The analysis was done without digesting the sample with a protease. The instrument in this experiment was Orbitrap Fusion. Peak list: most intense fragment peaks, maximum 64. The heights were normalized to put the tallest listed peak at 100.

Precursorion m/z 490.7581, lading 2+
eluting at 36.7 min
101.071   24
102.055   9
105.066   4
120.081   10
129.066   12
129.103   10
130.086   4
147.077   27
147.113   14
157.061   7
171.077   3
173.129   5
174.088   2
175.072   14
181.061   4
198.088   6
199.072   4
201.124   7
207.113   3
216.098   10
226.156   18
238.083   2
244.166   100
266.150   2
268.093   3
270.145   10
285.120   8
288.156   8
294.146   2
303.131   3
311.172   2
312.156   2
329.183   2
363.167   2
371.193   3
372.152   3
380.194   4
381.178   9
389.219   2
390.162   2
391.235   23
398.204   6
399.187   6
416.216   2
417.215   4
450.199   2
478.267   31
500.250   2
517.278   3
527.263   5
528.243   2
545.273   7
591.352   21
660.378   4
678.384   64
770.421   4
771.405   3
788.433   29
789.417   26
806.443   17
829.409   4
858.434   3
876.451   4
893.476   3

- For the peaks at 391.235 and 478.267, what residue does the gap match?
  Taking the difference yields 87.032, in agreement with serine (S), residue mass 87.032.

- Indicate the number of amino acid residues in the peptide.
  9 amino acid residues.

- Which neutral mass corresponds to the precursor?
  979.502 Da, where the mass equals 2 times (m/z − 1.00728).

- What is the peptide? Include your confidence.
  SSQSLSFPK
Probability correct: 0.99
Other contenders: -

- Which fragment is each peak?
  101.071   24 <Q immonium>
102.055   9 <?>
105.066   4 <?>
120.081   10 <F immonium>
129.066   12 <?>
129.103   10 <y1-H2O>
130.086   4 <y1-NH3>
147.077   27 <a2>
147.113   14 <y1>
157.061   7 <b2-H2O>
171.077   3 <?>
173.129   5 <internal SL-CO>
174.088   2 <?>
175.072   14 <b2>
181.061   4 <?>
198.088   6 <internal SQ-H2O>
199.072   4 <?>
201.124   7 <internal SL>
207.113   3 <?>
216.098   10 <internal SQ>
226.156   18 <y2-H2O>
238.083   2 <?>
244.166   100 <y2>
266.150   2 <?>
268.093   3 <?>
270.145   10 <internal SLS-H2O>
285.120   8 <b3-H2O>
288.156   8 <internal SLS>
294.146   2 <?>
303.131   3 <b3>
311.172   2 <internal QSL-H2O>
312.156   2 <?>
329.183   2 <internal QSL>
363.167   2 <?>
371.193   3 <?>
372.152   3 <b4-H2O>
380.194   4 <?>
381.178   9 <?>
389.219   2 <?>
390.162   2 <b4>
391.235   23 <y3>
398.204   6 <?>
399.187   6 <?>
416.216   2 <internal SQSL>
417.215   4 <?>
450.199   2 <?>
478.267   31 <y4>
500.250   2 <?>
517.278   3 <?>
527.263   5 <?>
528.243   2 <?>
545.273   7 <?>
591.352   21 <y5>
660.378   4 <y6-H2O>
678.384   64 <y6>
770.421   4 <?>
771.405   3 <?>
788.433   29 <y7-H2O>
789.417   26 <y7-NH3>
806.443   17 <y7>
829.409   4 <?>
858.434   3 <?>
876.451   4 <y8-NH3>
893.476   3 <y8>

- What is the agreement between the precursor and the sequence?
  Error +4.3 ppm vs. calculated m/z 490.7560.

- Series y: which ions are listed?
  y1, y2, y3, y4, y5, y6, y7 and y8.